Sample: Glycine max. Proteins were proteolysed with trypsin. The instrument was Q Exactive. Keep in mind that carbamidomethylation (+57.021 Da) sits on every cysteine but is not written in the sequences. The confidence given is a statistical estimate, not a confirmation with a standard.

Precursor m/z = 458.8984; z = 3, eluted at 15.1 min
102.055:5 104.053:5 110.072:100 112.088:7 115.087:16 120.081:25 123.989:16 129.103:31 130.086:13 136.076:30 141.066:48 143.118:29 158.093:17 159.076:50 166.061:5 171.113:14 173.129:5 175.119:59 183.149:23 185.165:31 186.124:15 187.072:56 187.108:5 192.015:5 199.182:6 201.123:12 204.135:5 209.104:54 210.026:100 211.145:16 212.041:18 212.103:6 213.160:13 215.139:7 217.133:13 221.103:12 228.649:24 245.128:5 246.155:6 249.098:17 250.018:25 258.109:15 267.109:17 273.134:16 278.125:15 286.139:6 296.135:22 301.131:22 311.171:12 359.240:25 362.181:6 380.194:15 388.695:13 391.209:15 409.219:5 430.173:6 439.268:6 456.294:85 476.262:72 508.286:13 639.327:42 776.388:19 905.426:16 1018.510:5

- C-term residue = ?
  R, arginine.

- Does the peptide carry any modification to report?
  No, none to report.

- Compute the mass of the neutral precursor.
  Neutral mass: 1373.673 Da; formula: (m/z − 1.00728) × 3.

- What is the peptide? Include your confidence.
  ADAVIEHYPFGR
Confidence: very high

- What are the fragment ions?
  m/z 175.119: y1
m/z 476.262: y4
m/z 639.327: y5
m/z 776.388: y6
m/z 388.695: y6++
m/z 905.426: y7
m/z 1018.510: y8
m/z 187.072: b2
m/z 258.109: b3
m/z 158.093: y1-NH3
m/z 362.181: y3-NH3
m/z 159.076: a2
m/z 286.139: internal-DAV
m/z 380.194: internal-IEH
m/z 430.173: internal-EHY
m/z 102.055: immonium E
m/z 110.072: immonium H
m/z 112.088: immonium R-NH3
m/z 120.081: immonium F
m/z 136.076: immonium Y